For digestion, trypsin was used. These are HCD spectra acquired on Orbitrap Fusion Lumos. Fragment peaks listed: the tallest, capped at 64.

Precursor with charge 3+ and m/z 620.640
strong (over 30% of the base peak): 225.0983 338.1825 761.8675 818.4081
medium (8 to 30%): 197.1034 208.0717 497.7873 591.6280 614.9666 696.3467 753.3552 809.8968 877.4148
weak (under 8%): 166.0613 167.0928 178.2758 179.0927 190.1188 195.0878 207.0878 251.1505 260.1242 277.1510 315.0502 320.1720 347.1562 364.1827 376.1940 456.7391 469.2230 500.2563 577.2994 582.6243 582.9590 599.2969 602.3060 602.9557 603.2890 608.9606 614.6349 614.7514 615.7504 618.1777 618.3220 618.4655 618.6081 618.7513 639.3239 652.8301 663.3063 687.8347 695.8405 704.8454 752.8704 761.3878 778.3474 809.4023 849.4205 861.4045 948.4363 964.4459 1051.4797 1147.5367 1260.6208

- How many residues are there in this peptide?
  Peptide length = 17 residues.

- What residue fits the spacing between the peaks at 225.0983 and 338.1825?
  Difference 113.0842, in line with leucine or isoleucine (L/I) (residue mass 113.0841).

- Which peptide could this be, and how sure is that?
  SHLMSTVRSPTASESRN, 0.99

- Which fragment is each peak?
  197.10	a2
207.09	b2-18
225.10	b2
251.15	internal HL
260.12	internal TAS
320.17	b3-18
338.18	b3
376.19	y3
456.74	b8^2
469.22	b4
500.26	b9^2
591.63	y16^3
602.31	y11^2
614.63	precursor-18^3
614.97	precursor-17^3
652.83	y12^2
663.31	y6
687.83	y13-17^2
696.35	y13^2
753.36	y14-17^2
761.87	y14^2
809.40	y15-18^2
809.90	y15-17^2
818.41	y15^2
861.40	y8
948.44	y9